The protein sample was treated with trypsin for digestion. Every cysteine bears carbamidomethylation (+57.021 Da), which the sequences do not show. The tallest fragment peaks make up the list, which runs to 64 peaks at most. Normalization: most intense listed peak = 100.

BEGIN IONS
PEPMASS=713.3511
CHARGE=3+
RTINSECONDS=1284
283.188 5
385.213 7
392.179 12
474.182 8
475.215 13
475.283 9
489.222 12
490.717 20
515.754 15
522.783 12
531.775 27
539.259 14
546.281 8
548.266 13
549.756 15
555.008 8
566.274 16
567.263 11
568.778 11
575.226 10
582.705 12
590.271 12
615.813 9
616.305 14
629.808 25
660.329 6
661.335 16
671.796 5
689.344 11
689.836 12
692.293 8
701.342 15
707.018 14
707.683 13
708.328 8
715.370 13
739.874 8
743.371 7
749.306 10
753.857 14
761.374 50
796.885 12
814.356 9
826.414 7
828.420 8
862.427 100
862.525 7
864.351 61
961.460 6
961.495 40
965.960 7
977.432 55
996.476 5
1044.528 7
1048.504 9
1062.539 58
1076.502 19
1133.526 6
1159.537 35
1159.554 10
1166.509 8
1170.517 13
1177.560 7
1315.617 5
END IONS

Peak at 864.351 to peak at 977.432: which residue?
That is a gap of 113.081, so it matches leucine or isoleucine (L/I) (residue mass 113.084).

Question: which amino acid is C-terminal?
The residue is arginine (R).

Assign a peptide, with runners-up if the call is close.
YRDQEGDLVTVTTNEELR [very strong, 99%]

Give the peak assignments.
[(474.182, "int(TNEE)"), (489.222, "b8^2+"), (531.775, "y9^2+"), (546.281, "y4"), (629.808, "b11-18^2+"), (660.329, "y5"), (689.344, "b12^2+"), (692.293, "b5"), (707.683, "prec-17^3+"), (715.370, "y13-17^2+"), (739.874, "b13^2+"), (743.371, "y6-18"), (761.374, "y6"), (796.885, "b14^2+"), (862.427, "y7"), (864.351, "b7"), (961.495, "y8"), (977.432, "b8"), (1044.528, "y9-18"), (1048.504, "a9"), (1062.539, "y9"), (1076.502, "b9"), (1159.537, "b10-18"), (1177.560, "b10")]

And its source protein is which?
Uncharacterized protein LOC104229137 (LOC104229137, A0A1U7WRU7, Nicotiana sylvestris), residues 388 to 405 (not unique: other genes encoding it, 2).